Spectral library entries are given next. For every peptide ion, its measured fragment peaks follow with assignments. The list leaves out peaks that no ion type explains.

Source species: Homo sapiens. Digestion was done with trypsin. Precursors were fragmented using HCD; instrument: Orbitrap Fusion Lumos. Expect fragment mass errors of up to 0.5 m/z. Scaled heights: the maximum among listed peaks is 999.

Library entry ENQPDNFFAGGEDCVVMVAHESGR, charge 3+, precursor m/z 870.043
120.1	498	F immonium
244.1	999	b2
372.2	312	b3
585.3	460	y5
594.5	283	y11++
656.3	780	y6
755.4	485	y7
773.6	681	y15++
809.4	545	y16++
862.1	296	b16++
882.6	503	y17++
886.4	303	y8
985.5	478	y9
1084.6	340	y10
1119.2	773	y21++
Estimated confidence: 99%